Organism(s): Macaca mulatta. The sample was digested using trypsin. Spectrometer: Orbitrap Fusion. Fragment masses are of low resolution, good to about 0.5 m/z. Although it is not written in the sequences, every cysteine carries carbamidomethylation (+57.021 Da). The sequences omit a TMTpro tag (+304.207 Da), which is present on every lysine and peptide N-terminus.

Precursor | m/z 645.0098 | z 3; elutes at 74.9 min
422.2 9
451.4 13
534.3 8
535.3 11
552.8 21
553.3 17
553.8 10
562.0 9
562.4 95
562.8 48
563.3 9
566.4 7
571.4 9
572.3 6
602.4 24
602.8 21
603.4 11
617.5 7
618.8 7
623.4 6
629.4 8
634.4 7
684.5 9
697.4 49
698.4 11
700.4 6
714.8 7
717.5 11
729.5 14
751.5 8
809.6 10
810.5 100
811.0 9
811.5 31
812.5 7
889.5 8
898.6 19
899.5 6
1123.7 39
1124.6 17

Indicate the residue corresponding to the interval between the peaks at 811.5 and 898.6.
Peak-to-peak difference 87.1; matches serine (S), residue mass 87.0.

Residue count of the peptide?
Residues: 14.

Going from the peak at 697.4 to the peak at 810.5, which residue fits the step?
The residue matching the gap of 113.1 is leucine or isoleucine (L/I), residue mass 113.1.

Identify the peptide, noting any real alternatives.
AGTYLPQSYLIHEH
P(correct): 0.99

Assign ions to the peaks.
810.5 = b5; 697.4 = b4; 1123.7 = y9; 811.5 = y6; 552.8 = b8-H2O++; 898.6 = y7; 1124.6 = y9 13C; 698.4 = b4 13C; 535.3 = y4; 422.2 = y3; 562.0 = b8++; 889.5 = b13++ or b6-H2O; 534.3 = b3; 618.8 = y10++; 634.4 = b9-H2O++; 812.5 = y6 13C; 899.5 = y7 13C; 700.4 = y11++

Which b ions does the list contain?
b3, b4, b5 and b8.